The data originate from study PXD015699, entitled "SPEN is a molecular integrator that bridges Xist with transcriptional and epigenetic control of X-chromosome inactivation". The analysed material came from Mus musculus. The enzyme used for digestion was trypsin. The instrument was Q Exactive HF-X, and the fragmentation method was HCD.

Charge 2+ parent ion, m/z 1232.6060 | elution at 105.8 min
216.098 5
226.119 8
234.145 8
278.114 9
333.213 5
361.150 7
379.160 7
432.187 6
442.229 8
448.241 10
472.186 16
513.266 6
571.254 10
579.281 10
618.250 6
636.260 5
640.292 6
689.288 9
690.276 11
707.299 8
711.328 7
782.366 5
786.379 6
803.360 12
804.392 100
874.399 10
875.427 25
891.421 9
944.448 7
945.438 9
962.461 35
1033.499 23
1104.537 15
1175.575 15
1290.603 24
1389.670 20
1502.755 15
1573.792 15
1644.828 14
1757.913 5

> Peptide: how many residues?
25 residues in total.

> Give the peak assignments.
y_2 at 234.145, y_3 at 333.213, y_4 at 448.241, y_5 at 579.281, y_7 at 804.392, y_8 at 875.427, y_10 at 1033.499, y_11 at 1104.537, y_12 at 1175.575, y_13 at 1290.603, y_14 at 1389.670, y_16 at 1573.792, y_17 at 1644.828, y_18 at 1757.913, b_2 at 278.114, b_3 at 379.160, b_6 at 636.260, b_7 at 707.299, b_9 at 891.421, b_10 at 962.461, b_16 at 1502.755, y_7-H2O at 786.379, b_3-H2O at 361.150, b_4-H2O at 432.187, b_6-H2O at 618.250, b_7-H2O at 689.288, b_7-NH3 at 690.276, b_8-NH3 at 803.360, b_9-NH3 at 874.399, b_10-H2O at 944.448, b_10-NH3 at 945.438, int. NT at 216.098, int. PQ at 226.119, int. PQMD at 472.186, int. PQMDV at 571.254

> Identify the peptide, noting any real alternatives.
YNTAADALAALVDAAASAPQMDVSK - 0.99

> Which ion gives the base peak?
You are looking at y_7 at m/z 804.392, which corresponds to the last 7 residues (PQMDVSK), charge 1+.

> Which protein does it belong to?
Nuclear receptor corepressor 1 (Ncor1, Q60974), residues 1830 to 1854.

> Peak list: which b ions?
b2, b3, b6, b7, b9, b10 and b16.